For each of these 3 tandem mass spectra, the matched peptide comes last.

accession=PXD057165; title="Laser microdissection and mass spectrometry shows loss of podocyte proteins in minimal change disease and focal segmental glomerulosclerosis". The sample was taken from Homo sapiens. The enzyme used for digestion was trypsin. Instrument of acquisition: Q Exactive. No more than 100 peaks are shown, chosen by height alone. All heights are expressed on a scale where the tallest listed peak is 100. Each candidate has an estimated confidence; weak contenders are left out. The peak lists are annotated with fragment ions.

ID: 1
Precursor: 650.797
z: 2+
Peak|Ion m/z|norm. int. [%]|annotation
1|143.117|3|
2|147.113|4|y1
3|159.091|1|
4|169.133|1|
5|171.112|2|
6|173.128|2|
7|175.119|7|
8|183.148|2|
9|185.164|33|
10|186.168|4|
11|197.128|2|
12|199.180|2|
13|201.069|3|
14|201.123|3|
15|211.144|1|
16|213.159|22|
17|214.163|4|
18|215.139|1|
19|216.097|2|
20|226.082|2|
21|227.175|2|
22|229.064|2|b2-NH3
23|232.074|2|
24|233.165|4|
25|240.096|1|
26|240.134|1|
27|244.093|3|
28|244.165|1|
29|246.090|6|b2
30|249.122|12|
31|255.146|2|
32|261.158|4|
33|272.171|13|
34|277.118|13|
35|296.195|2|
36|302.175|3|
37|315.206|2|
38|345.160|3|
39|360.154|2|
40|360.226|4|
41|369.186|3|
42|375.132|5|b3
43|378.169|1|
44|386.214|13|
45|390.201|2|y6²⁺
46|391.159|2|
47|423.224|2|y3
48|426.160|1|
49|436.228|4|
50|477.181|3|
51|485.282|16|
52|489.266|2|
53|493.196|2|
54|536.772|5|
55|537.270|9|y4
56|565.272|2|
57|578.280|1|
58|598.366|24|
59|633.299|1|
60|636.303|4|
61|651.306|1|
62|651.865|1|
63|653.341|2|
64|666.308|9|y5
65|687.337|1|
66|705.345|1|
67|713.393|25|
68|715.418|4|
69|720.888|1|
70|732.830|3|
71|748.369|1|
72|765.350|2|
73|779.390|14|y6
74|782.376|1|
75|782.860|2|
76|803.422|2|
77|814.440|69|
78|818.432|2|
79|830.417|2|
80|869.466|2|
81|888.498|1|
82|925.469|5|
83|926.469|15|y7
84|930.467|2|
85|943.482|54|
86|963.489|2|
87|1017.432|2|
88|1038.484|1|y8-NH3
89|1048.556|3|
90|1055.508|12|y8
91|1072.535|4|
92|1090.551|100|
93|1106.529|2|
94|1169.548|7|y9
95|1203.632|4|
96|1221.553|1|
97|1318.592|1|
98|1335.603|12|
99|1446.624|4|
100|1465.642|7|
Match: MNEFLENFEK, 0.90

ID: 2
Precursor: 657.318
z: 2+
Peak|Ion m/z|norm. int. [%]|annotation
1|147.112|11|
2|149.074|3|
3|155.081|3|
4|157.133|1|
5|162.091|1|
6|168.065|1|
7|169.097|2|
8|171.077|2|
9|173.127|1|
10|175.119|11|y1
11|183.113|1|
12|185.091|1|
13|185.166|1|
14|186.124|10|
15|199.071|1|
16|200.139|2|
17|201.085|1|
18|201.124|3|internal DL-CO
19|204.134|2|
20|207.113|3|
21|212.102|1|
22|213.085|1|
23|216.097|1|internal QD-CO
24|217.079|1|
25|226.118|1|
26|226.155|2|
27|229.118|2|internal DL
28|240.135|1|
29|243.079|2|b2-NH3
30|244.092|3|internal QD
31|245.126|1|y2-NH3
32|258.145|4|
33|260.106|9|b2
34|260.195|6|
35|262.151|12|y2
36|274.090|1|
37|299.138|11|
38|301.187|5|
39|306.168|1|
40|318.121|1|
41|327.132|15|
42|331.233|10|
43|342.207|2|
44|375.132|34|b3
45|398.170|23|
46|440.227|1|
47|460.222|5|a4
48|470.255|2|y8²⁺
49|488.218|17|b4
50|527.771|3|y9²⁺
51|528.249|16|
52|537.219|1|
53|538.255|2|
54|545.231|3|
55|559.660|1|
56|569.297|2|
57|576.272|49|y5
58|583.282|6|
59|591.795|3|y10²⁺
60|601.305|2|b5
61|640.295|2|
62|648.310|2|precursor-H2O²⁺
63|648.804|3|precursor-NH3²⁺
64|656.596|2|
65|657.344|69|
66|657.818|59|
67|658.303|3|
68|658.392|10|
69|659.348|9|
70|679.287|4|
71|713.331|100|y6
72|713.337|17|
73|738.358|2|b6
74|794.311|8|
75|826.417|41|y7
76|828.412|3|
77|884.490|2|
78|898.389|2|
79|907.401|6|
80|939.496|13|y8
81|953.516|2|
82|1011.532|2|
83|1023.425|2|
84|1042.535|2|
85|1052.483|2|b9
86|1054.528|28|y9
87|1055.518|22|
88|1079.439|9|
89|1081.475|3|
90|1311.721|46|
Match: MQDLIHGQESR, 0.99

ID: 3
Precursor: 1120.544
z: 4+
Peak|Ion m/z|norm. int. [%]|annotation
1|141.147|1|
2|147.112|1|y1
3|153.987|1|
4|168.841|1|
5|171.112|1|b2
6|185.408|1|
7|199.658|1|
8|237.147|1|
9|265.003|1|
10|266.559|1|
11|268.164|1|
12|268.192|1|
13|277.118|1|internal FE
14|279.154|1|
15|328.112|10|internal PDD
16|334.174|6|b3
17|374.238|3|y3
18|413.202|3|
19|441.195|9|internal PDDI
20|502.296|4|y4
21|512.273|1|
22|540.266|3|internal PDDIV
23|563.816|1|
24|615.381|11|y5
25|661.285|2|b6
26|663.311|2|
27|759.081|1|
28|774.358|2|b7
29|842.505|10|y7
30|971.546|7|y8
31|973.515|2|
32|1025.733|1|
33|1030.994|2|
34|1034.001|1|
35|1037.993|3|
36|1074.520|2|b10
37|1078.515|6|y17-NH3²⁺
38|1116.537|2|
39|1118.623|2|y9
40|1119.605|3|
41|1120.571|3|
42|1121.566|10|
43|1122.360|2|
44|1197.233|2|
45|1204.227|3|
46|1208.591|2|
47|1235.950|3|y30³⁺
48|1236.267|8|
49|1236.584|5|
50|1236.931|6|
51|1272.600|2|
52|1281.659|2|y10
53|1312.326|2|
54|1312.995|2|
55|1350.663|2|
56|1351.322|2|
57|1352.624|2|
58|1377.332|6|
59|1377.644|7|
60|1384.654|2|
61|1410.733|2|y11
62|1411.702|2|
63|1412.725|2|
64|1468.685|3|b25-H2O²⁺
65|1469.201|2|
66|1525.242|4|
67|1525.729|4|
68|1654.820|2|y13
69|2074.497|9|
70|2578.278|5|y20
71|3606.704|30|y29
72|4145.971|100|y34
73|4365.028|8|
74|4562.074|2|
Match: IGYPDDIVSNDNKLNNEYLELNYKEDEYFENIIQNLK, 0.90